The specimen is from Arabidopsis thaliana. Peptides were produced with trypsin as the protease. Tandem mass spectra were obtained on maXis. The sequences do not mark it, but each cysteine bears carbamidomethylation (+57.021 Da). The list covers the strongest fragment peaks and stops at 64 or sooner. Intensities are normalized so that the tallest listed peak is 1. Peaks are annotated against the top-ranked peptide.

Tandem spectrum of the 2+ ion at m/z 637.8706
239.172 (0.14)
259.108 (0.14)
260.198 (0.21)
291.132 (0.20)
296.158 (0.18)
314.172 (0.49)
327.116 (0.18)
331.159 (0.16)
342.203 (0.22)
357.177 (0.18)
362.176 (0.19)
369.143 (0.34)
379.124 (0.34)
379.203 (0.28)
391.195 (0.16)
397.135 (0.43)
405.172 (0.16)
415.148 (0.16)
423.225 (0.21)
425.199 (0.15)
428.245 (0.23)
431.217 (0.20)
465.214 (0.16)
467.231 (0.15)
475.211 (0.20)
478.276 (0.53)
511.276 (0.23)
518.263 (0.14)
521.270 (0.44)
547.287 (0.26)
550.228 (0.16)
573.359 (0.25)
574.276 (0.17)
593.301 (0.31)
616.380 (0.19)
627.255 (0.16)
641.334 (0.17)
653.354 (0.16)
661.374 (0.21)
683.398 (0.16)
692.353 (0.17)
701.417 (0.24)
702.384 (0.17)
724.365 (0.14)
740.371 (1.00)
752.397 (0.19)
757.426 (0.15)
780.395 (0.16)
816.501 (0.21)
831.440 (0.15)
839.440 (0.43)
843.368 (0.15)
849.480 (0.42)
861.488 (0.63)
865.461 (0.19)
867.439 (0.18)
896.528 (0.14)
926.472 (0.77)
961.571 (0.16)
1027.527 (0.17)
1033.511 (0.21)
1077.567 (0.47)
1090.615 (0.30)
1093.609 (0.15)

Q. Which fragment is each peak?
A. {"260.198": "y2", "573.359": "y5", "701.417": "y6", "961.571": "y8", "1090.615": "y9", "314.172": "b3", "702.384": "b6", "831.440": "b7", "683.398": "y6-H2O", "342.203": "y6-H2O++", "296.158": "b3-H2O"}

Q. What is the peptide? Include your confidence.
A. LAELFQEIALK
Confidence: secure